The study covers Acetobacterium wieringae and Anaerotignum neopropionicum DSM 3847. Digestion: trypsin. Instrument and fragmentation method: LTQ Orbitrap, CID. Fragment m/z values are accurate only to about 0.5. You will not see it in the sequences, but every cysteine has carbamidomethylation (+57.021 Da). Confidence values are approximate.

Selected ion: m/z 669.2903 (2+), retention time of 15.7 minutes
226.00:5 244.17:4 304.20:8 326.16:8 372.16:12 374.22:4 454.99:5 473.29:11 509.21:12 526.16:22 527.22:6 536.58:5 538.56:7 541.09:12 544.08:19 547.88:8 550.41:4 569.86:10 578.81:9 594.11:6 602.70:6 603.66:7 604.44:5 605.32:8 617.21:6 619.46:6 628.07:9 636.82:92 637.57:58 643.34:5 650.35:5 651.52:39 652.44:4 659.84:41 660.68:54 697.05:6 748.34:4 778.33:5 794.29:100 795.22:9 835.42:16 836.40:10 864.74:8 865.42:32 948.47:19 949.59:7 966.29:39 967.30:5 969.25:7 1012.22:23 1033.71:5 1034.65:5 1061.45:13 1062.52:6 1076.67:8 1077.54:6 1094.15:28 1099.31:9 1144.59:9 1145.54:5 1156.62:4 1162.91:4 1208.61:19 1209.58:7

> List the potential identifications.
* NEQTAPHYASGY [99%]

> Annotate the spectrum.
326.16 y3
794.29 y7
865.42 y8
966.29 y9
1094.15 y10
547.88 y10(2+)
244.17 b2
372.16 b3
473.29 b4
544.08 b5
778.33 b7
1012.22 b9
1099.31 b10
1156.62 b11
578.81 b11(2+)
948.47 y9-18
226.00 b2-18
454.99 b4-18
526.16 b5-18
660.68 precursor-18(2+)
795.22 y7+i
949.59 y9-18+i
967.30 y9+i

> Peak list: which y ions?
y3, y7, y8, y9 and y10.

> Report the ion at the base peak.
Ion y7 is the peak at m/z 794.29: the last 7 residues (PHYASGY), charge 1+.

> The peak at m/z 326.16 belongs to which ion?
m/z 326.16 corresponds to y3, i.e. the last 3 residues (SGY), charge 1+.

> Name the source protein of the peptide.
Acetolactate synthase (ilvB_2, A0A1F2PI33, Acetobacterium wieringae), residues 49 to 60 (not unique: other genes encoding it, 1).